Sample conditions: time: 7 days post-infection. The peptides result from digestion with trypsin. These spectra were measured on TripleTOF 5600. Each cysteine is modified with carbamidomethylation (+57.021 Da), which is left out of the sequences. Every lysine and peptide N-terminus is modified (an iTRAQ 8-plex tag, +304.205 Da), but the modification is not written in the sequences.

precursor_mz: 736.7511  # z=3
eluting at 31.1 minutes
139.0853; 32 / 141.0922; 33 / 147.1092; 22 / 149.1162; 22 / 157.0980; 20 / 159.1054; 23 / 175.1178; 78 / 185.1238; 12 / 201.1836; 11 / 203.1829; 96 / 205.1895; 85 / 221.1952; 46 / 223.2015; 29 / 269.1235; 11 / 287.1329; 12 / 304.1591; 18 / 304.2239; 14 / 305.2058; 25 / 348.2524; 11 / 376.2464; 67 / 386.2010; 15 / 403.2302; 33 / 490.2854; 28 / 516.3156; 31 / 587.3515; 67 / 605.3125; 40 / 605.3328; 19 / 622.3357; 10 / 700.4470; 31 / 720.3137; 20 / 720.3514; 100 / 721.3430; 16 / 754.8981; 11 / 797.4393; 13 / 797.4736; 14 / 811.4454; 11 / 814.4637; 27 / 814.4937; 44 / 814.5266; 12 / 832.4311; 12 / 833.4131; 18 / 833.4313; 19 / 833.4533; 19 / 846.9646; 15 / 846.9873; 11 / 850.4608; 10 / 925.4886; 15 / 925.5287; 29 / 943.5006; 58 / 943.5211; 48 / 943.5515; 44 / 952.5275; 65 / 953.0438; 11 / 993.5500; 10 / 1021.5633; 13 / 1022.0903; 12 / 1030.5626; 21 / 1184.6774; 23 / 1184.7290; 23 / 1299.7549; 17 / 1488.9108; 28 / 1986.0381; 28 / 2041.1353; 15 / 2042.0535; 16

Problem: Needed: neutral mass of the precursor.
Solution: Computed: 2207.231 Da. Method: (m/z − 1.00728) × 3.

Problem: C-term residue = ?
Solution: Arginine, R.

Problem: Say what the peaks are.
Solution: y1 +R at 175.1178 | y2 +E at 304.1591 | y3 +V at 403.2302 | y4 +I at 516.3156 | y5 +A at 587.3515 | y6 +I at 700.4470 | y7 +N at 814.4637 | y8 +E at 943.5211 | y10 +LK at 1488.9108 | b1 +A at 376.2464 | b2 +N at 490.2854 | b3 +D at 605.3125 | b4 +D at 720.3514 | b5 +L at 833.4313 | b8²⁺ +KEN at 754.8981 | b9²⁺ +I at 811.4454 | b10²⁺ +A at 846.9646 | b12²⁺ +IV at 953.0438 | y2-NH3 at 287.1329 | y3-NH3 at 386.2010 | y7-NH3 at 797.4393 | y8-H2O at 925.4886 | a1 at 348.2524

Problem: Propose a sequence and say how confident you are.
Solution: ANDDLKENIAIVER (near certain, 99%)

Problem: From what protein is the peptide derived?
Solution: Myosin-7 (MYH7, A0ABI7YM36), residues 1663 to 1676 (other genes whose proteins hold it: 1).

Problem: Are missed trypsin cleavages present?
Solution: Count: 1. Location: after K6.

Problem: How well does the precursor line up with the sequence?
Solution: The theoretical value, m/z 736.7530, yields a relative error of -2.6 ppm.

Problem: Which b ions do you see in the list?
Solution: b1, b2, b3, b4, b5, b8, b9, b10 and b12.